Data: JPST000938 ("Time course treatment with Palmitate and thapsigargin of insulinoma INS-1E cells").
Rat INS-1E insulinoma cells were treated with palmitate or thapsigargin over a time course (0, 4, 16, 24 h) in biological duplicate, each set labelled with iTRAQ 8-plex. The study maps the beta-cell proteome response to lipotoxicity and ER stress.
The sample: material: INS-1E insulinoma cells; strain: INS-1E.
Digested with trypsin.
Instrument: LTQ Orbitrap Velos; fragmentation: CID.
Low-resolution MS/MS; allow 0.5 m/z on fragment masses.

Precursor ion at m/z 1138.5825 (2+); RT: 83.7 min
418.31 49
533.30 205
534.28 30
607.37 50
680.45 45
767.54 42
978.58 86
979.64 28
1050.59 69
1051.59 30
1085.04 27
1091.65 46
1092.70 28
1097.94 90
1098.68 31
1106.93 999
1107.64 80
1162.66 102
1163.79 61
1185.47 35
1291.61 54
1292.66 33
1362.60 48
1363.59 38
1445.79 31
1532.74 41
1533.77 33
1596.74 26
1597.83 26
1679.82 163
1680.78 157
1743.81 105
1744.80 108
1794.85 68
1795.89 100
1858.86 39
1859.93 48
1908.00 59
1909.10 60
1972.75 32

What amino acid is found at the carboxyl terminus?
It is arginine (R).

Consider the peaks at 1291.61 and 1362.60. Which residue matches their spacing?
Subtraction gives 70.99, which matches the residue mass of alanine (A) (71.04).

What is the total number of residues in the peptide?
Residues: 17.

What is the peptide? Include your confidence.
[iTRAQ8plex]-LDFSM[Oxidation]AEALNQEFLATR
How sure: 0.99

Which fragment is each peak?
{"b1": 418.31, "b2": 533.30, "b2 isotope": 534.28, "y5": 607.37, "b3": 680.45, "b4": 767.54, "y8": 978.58, "y8 isotope": 979.64, "y9": 1091.65, "y9 isotope": 1092.70, "y10": 1162.66, "y10 isotope": 1163.79, "b8": 1185.47, "y11": 1291.61, "y11 isotope": 1292.66, "y12": 1362.60, "y12 isotope": 1363.59, "y14": 1596.74, "y14 isotope": 1597.83, "y15": 1743.81, "y15 isotope": 1744.80, "y16": 1858.86, "y16 isotope": 1859.93}

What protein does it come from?
Peripherin (Prph, P21807, Rattus norvegicus), residues 75 to 91 (shared; other genes: 1).

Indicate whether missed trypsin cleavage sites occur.
There are none.

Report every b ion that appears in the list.
b1, b2, b3, b4 and b8.

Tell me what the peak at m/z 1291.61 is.
The ion y11 accounts for m/z 1291.61: the last 11 residues (EALNQEFLATR), charge 1+.